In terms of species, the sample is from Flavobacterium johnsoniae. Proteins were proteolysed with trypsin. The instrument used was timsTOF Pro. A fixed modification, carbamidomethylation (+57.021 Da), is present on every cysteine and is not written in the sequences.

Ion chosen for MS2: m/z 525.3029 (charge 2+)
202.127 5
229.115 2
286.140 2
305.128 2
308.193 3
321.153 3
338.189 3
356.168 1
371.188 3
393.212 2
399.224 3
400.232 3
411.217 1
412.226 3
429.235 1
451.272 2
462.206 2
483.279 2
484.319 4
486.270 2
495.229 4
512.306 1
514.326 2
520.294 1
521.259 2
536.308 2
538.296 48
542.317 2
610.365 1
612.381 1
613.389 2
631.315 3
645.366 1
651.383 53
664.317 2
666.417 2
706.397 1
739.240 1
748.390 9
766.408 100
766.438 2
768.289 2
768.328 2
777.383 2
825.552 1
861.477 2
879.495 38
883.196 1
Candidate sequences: {"GLIDLSLYR": 0.99}
Modifications: none
Chemical formula: C48H80N12O14
Monoisotopic mass: 1048.5917 Da
Protein match: Outer membrane protein beta-barrel domain-containing protein (Fjoh_2719, A5FGC5)
Residues: 23-31
Measured neutral mass: 1048.591 Da
Stretches of unproven order: G1-L2, L7-R9
Fragment assignments: 766.408 is y6, 651.383 is y5, 538.296 is y4, 879.495 is y7, 321.153 is y2-NH3, 399.224 is b4, 861.477 is y7-H2O, 451.272 is y3, 512.306 is b5, 429.235 is int(IDLS), 520.294 is y4-H2O